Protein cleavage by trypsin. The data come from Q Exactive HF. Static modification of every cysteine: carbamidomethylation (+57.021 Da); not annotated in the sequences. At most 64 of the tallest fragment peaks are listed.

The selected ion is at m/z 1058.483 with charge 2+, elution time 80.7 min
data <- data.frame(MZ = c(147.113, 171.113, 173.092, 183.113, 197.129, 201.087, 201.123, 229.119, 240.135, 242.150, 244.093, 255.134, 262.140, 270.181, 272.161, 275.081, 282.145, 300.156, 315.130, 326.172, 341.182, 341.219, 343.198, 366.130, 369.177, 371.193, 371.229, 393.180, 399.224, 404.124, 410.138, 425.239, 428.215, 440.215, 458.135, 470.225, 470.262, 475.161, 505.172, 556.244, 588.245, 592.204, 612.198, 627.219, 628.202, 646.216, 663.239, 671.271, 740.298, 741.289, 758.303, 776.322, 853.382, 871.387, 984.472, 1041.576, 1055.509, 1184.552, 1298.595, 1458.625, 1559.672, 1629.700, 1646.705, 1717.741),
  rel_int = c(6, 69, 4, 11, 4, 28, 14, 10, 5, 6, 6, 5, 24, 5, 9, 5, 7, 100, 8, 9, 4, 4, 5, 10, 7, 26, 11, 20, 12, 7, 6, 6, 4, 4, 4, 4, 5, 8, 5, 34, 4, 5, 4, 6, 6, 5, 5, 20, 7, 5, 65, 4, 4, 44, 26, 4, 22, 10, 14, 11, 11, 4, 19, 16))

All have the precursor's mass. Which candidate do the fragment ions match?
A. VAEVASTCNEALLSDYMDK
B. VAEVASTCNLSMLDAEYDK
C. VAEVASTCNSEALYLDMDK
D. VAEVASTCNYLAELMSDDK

Candidate A. b and y ions matched to peaks: 19 for A, 14 for B, 13 for C and 12 for D.

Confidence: secure, 99%
Assignments:
mz,ion
147.113,y1
171.113,b2
173.092,int AE-CO
183.113,int LS-H2O
201.087,int AE
201.123,int LS
229.119,int EV
244.093,int NE
262.140,y2
272.161,a3
275.081,int CN
282.145,b3-H2O
300.156,b3
315.130,int NEA
366.130,int SDY
371.193,int AEVA
371.229,a4
393.180,y3
399.224,b4
404.124,int CNE
410.138,int DYM
428.215,int NEAL
470.262,b5
475.161,int CNEA
505.172,int TCNE
556.244,y4
671.271,y5
740.298,y6-H2O
758.303,y6
853.382,y7-H2O
871.387,y7
984.472,y8
1055.509,y9
1184.552,y10
1298.595,y11
1458.625,y12
1559.672,y13
1646.705,y14
1717.741,y15